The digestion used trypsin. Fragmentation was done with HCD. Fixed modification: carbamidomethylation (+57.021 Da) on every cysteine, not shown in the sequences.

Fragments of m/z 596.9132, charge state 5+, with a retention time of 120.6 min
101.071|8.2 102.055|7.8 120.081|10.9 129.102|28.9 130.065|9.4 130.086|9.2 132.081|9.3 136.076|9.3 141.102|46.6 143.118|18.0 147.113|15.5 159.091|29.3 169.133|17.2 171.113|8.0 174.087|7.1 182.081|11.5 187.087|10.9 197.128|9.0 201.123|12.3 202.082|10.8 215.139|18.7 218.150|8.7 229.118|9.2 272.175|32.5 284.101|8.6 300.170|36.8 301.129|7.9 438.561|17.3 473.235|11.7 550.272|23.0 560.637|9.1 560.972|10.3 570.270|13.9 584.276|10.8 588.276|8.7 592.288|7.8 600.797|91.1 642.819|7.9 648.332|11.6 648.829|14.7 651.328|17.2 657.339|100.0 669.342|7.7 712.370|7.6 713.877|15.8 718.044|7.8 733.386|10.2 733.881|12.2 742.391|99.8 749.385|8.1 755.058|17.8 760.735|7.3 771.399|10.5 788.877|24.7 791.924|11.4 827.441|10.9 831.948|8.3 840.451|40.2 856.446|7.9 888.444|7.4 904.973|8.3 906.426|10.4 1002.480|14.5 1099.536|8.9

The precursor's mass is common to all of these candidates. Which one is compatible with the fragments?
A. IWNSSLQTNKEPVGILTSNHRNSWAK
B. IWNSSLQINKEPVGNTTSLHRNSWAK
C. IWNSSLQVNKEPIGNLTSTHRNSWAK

Answer: A
Number of matched b and y ions: 21 for A, 9 for B and 8 for C.

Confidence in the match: 0.99
Interpreted peaks: 657.339 = y11^2, 742.391 = y13^2, 600.797 = y10^2, 840.451 = y15^2, 300.170 = b2, 272.175 = a2, 159.091 = immonium W, 129.102 = y1-18, 550.272 = y9^2, 215.139 = int LT, 143.118 = int GI-28, 438.561 = y11^3, 169.133 = int PV-28, 651.328 = b11^2, 713.877 = y12^2, 147.113 = y1, 648.829 = y11-17^2, 570.270 = b5-18, 201.123 = y2-17, 733.881 = y13-17^2, 473.235 = int TNKE, 648.332 = y11-18^2, 791.924 = y14^2, 827.441 = y22^3, 202.082 = int NS, 560.972 = y15^3+i, 733.386 = y13-18^2, 130.086 = y1-17, 560.637 = y15^3, 197.128 = int PV, 1099.536 = y9, 218.150 = y2, 588.276 = b5, 904.973 = y16^2, 101.071 = immonium Q, 749.385 = b13^2, 171.113 = int GI, 301.129 = int WN, 856.446 = y23^3, 642.819 = b11-17^2, 102.055 = immonium E, 592.288 = y10-17^2, 718.044 = y19^3, 760.735 = y20^3, 174.087 = int NS-28